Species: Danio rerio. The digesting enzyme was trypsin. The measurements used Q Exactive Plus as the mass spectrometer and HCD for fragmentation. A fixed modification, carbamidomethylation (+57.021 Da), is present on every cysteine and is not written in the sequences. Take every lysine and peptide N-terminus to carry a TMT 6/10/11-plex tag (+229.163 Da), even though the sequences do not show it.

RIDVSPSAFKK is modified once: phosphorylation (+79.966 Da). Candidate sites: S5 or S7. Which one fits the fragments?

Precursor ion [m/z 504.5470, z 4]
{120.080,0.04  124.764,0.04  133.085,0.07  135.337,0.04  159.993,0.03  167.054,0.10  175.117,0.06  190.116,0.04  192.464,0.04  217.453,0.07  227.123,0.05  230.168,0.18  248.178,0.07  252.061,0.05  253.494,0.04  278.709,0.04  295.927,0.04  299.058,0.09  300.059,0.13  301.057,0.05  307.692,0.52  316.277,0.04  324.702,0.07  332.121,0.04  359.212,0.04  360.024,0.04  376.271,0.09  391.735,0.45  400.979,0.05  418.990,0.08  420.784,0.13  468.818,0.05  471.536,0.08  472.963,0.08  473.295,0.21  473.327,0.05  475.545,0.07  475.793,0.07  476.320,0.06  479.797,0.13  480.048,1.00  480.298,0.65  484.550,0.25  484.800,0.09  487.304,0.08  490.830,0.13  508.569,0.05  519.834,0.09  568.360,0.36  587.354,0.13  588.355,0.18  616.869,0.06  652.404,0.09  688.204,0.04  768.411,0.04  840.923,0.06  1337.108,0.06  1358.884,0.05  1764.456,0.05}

The ion evidence from y(5)++ at 519.834 and y(6)++ at 568.360 matches a modified S5 and not a modification on S7. The site is S5: RIDVS[Phospho]PSAFKK.

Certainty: high
Annotated peaks:
- 376.271: y(1)
- 476.320: y(4)++
- 519.834: y(5)++
- 568.360: y(6)++
- 307.692: b(3)++
- 652.404: y(8)-H3PO4++
- 391.735: b(5)-H3PO4++
- 480.048: p-H3PO4++++
- 120.080: imm F
- 230.168: intact tag
- 480.298: p-H3PO4++++ iso1